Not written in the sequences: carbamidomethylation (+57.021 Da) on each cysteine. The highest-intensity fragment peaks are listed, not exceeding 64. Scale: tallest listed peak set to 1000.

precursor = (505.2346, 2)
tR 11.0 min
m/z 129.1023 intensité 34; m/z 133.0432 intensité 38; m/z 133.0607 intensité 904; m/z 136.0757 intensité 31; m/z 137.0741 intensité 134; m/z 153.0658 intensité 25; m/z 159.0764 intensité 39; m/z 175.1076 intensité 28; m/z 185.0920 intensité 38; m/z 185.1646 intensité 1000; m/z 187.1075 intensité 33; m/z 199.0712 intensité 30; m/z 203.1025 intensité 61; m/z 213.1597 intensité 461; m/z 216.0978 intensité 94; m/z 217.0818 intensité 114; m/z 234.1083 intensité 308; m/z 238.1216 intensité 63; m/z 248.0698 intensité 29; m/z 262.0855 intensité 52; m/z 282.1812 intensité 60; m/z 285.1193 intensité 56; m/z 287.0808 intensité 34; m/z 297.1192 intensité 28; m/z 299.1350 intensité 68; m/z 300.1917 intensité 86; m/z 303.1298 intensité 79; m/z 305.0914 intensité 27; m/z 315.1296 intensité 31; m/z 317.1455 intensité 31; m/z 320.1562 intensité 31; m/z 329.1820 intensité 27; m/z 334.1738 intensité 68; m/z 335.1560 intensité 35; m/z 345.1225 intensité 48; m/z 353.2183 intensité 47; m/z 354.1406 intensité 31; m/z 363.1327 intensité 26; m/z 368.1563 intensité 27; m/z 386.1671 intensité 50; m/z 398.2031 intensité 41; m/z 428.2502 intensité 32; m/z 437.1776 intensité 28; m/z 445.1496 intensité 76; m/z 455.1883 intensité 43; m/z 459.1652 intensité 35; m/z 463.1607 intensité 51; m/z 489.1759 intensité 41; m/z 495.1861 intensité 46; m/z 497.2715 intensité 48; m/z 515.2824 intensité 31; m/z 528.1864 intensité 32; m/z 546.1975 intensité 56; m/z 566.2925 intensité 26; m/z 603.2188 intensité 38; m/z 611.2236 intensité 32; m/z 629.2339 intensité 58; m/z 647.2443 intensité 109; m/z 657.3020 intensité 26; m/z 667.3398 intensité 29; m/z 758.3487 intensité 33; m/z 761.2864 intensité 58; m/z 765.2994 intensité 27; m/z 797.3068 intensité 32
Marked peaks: {"133.0607": "y(1) +N", "234.1083": "y(2) +T", "335.1560": "y(3) +T", "495.1861": "y(4) +C", "797.3068": "y(8)", "213.1597": "b(2) +IV", "300.1917": "b(3) +S", "428.2502": "b(5) +AG", "515.2824": "b(6) +S", "216.0978": "y(2)-H2O", "217.0818": "y(2)-NH3", "317.1455": "y(3)-H2O", "282.1812": "b(3)-H2O", "353.2183": "b(4)-H2O", "497.2715": "b(6)-H2O", "657.3020": "b(7)-H2O", "758.3487": "b(8)-H2O", "185.1646": "a(2)", "159.0764": "int. SA", "175.1076": "int. TT-CO", "185.0920": "int. TT-H2O", "187.1075": "int. VS", "203.1025": "int. TT", "248.0698": "int. SC", "262.0855": "int. CT", "287.0808": "int. GSC-H2O", "303.1298": "int. SAGS", "305.0914": "int. GSC", "345.1225": "int. CTT-H2O", "363.1327": "int. CTT", "133.0432": "C(cam) immonium"}
Ranked matches:
1. IVSAGSCTTN (99%)
PTMs: only the fixed ones
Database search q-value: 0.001
Cleavage: one end was not made by the enzyme
Residues whose order the peaks leave open: I1-V2, A4-G5

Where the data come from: Digestion of the proteins employed trypsin. Instrument used: Orbitrap Fusion. Fragmentation used: HCD.